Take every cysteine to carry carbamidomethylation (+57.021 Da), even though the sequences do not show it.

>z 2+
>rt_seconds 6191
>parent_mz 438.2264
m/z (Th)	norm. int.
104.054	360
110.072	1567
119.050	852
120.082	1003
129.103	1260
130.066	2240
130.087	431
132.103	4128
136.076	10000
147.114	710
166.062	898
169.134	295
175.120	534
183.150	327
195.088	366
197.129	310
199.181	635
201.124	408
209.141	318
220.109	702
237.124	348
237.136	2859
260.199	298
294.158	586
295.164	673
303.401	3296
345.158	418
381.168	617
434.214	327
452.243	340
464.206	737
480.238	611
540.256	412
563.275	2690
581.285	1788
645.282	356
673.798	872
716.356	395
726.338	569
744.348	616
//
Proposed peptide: VHGWTYL
Probability correct: 0.98
Modifications: none | Theoretical neutral mass: 874.4337 Da | Mass error: +5.1 ppm | Matched intensity: 62% | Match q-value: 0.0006 | Termini: one end was not made by the enzyme
Fragment matches:
mz,ion
132.103,y1
295.164,y2
237.136,b2
294.158,b3
480.238,b4
581.285,b5
744.348,b6
563.275,b5-H2O
726.338,b6-H2O
209.141,a2
452.243,a4
716.356,a6
195.088,int(HG)
345.158,int(GWT)
381.168,int(HGW)
110.072,imm. H
136.076,imm. Y

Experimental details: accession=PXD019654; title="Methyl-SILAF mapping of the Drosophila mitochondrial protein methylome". Sampled organism(s): Drosophila melanogaster. The digesting enzyme was trypsin. Fragmentation method: HCD.